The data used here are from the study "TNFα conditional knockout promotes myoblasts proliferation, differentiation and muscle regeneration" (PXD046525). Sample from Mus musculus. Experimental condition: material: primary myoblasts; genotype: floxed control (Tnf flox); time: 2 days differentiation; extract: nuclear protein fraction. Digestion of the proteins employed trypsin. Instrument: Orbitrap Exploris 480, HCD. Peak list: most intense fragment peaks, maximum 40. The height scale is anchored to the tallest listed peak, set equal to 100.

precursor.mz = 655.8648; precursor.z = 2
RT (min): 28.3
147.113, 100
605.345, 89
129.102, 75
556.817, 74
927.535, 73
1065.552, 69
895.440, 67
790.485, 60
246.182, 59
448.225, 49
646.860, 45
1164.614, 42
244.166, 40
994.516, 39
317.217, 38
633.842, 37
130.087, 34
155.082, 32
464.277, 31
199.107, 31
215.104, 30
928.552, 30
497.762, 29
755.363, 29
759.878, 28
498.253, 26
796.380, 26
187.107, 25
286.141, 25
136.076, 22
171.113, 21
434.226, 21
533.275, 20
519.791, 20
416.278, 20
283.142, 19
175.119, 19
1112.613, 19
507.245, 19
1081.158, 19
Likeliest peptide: TPGQHGAFVVAVK
Certainty: very high
Mods: none
Formula: C60H95N17O16
Calculated monoisotopic mass: 1309.7143 Da
Intensity explained: 75%
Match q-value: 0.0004
Measured neutral mass: 1309.715 Da
Stretches of unproven order: G3-Q4, G6-F8
Fragment matches:
- 147.113: y1
- 605.345: y12 2+
- 129.102: y1-H2O
- 556.817: y11 2+
- 927.535: y9
- 1065.552: b11
- 895.440: b9
- 790.485: y8
- 246.182: y2
- 448.225: b9 2+
- 646.860: precursor-H2O 2+
- 1164.614: b12
- 994.516: b10
- 317.217: y3
- 130.087: y1-NH3
- 155.082: internal-PG
- 464.277: y9 2+
- 199.107: b2
- 497.762: b10 2+
- 796.380: b8
- 171.113: a2
- 533.275: b11 2+
- 519.791: y10-NH3 2+
- 283.142: internal-PGQ
- 1112.613: y11